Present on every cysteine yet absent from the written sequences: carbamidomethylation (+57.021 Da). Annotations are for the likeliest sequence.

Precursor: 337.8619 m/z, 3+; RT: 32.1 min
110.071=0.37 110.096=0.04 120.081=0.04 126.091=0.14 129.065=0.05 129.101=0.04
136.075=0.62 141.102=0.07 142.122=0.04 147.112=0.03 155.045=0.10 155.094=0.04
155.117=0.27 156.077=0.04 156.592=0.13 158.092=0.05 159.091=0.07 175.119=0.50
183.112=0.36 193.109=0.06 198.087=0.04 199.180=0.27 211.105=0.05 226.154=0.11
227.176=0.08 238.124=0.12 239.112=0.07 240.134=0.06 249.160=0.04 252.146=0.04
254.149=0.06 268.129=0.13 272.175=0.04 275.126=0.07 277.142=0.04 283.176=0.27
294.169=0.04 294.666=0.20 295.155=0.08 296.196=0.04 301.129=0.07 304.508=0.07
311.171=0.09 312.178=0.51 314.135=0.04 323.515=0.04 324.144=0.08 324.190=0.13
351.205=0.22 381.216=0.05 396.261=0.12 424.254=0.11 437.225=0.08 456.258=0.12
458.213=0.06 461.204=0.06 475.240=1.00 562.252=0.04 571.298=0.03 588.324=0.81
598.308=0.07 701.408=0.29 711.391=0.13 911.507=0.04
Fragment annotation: 110.071 H immonium, 129.065 b2, 136.075 Y immonium, 155.117 internal S[-18.0106]L-CO, 156.592 y2++, 158.092 y1-NH3, 175.119 y1, 183.112 internal S[-18.0106]L, 198.087 b3, 199.180 internal LL-CO, 227.176 internal LL, 238.124 y3++, 254.149 internal AS[-18.0106]L, 283.176 a4, 294.169 y2-H2O, 294.666 y4++, 296.196 internal S[-18.0106]LL, 301.129 internal YH, 311.171 b4, 312.178 y2, 351.205 y5++, 396.261 a5, 424.254 b5, 458.213 y3-NH3, 475.240 y3, 571.298 y4-NH3, 588.324 y4, 701.408 y5
Peptide: GAS[-18.0106]LLLYHR (85%); another sequence or form (15%)
Modifications: dehydration on S3
Intensity explained: 74%
Order taken from the database: G1-A2

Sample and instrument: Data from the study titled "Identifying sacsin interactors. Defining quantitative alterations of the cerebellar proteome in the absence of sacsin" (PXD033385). The study covers Homo sapiens and Mus musculus. Sample details: strain: C57BL/6; material: cerebellum; genotype: wild type; extract: whole tissue lysate (8 M urea); method: Orbitrap Exploris 480. Enzyme: trypsin. Peptides were fragmented with HCD.